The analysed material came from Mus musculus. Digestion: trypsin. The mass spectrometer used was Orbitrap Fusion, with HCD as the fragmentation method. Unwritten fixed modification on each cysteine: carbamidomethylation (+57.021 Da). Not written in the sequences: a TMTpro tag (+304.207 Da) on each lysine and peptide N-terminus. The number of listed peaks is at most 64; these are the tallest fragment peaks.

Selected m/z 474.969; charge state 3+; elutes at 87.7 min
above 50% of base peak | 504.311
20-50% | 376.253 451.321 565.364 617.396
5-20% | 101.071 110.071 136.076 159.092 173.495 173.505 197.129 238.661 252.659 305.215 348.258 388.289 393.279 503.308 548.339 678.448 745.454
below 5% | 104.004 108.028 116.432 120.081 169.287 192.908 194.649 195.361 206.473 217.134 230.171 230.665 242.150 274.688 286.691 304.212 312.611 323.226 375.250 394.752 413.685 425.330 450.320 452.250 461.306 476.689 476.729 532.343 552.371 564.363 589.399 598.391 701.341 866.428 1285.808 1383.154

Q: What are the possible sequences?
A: AQIQLNK, near certain, 98%

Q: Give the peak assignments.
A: 101.071: immonium Q | 242.150: internal-QI | 305.215: cleaved tag | 348.258: a1 | 376.253: b1 | 451.321: y1 | 504.311: b2 | 548.339: y2-17 | 565.364: y2 | 589.399: a3 | 617.396: b3 | 678.448: y3 | 745.454: b4

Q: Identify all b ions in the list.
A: b1, b2, b3 and b4.

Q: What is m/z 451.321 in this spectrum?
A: m/z 451.321, ion y1, the last residue (K), charge 1+.

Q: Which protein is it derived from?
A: DNA topoisomerase 2-alpha (Top2a, Q01320), residues 418 to 424.